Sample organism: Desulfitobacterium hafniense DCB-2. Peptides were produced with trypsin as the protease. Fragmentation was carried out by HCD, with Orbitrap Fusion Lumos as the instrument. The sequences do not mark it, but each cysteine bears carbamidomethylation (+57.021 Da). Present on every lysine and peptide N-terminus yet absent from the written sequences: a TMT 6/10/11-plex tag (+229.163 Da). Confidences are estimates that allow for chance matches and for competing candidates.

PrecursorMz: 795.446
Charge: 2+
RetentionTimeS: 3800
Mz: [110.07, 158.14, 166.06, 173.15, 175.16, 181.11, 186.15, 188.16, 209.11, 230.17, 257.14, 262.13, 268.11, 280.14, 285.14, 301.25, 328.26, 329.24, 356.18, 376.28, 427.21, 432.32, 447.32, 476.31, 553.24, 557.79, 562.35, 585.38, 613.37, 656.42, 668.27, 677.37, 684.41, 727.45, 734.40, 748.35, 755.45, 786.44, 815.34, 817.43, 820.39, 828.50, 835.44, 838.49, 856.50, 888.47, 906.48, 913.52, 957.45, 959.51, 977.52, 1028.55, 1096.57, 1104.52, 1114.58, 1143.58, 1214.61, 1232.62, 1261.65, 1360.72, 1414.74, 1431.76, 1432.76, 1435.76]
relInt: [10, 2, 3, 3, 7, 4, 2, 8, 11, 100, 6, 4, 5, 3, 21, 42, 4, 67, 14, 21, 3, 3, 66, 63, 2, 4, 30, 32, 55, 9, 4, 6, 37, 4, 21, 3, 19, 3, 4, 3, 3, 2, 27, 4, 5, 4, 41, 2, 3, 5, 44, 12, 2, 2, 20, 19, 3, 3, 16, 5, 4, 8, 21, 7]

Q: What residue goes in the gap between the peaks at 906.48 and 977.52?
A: Gap 71.04: alanine (A), residue mass 71.04.

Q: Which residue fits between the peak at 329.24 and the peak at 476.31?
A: The two peaks differ by 147.07; this matches phenylalanine (F), residue mass 147.07.

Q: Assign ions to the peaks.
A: 230.17: tag ion | 329.24: b1 | 447.32: y2 | 476.31: b2 | 613.37: b3 | 977.52: y8 | 301.25: a1 | 906.48: y7 | 684.41: b4 | 585.38: a3 | 562.35: y3 | 835.44: y6 | 285.14: internal FH | 734.40: y5 | 376.28: y1 | 1114.58: y9 | 755.45: b5 | 1143.58: b9 | 1261.65: y10 | 356.18: internal FHA | 1028.55: b8 | 209.11: internal HA | 110.07: immonium H | 656.42: a4 | 257.14: internal FH-CO | 677.37: y4 | 856.50: b6 | 959.51: y8-H2O | 888.47: y7-H2O | 838.49: b6-H2O | 727.45: a5 | 557.79: y9²⁺ | 181.11: internal HA-CO | 786.44: parent-H2O²⁺ | 1214.61: b10 | 280.14: internal HAA | 427.21: internal FHAA | 817.43: y6-H2O | 913.52: b7 | 1096.57: y9-H2O | 828.50: a6

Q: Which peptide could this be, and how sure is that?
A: {"VFHAATGDDAK": 0.99}

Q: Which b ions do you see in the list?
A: b1, b2, b3, b4, b5, b6, b7, b8, b9 and b10.

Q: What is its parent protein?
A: 4Fe-4S ferredoxin-type domain-containing protein (Dhaf_3083, B8G045), residues 79 to 89.

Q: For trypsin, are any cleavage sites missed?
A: The peptide contains none.

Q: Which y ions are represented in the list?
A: y1, y2, y3, y4, y5, y6, y7, y8, y9 and y10.